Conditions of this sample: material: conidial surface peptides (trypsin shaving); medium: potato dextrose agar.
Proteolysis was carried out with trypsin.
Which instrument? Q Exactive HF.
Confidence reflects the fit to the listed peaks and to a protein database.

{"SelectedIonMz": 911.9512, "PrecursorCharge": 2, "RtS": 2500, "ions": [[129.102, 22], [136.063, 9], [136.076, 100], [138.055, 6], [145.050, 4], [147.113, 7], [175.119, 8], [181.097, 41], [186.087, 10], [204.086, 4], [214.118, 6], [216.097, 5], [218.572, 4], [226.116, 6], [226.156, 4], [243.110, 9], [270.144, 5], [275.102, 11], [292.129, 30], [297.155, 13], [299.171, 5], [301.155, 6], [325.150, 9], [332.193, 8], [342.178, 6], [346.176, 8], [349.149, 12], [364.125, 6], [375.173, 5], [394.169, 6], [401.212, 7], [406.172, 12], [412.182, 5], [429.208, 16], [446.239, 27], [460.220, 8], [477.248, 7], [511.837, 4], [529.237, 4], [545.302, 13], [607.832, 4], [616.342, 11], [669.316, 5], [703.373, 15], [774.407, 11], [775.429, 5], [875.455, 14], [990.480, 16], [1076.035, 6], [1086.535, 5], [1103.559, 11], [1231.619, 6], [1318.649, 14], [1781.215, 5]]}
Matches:
- YQGGVSGAIDTASAVNNAK, probability 99%
Mods: none; Formula: C76H123N23O29; Theoretical neutral mass: 1821.8857 Da; Mass error: +1.2 ppm; Intensity explained: 65%; Bonds covered: 15 of 18; Protein: Hydrophobic surface binding protein A (NFIA_004090, A1DK14); Order not shown by the fragments: Y1-Q2, G7-A8, N17-A18
Annotated peaks: 136.076 [Y immonium]; 292.129 [b2+]; 446.239 [y4+]; 129.102 [y1-H2O+]; 990.480 [y10+]; 429.208 [y4-NH3+]; 703.373 [y7+]; 875.455 [y9+]; 1318.649 [y14+]; 545.302 [y5+]; 349.149 [b3+]; 406.172 [b4+]; 616.342 [y6+]; 774.407 [y8+]; 1103.559 [y11+]; 275.102 [b2-NH3+]; 186.087 [internal QG]; 243.110 [internal QGG]; 332.193 [y3+]; 147.113 [y1+]; 342.178 [internal QGGV]; 214.118 [internal VN]; 1231.619 [y13+]; 1086.535 [y11-NH3+]; 216.097 [internal SGA]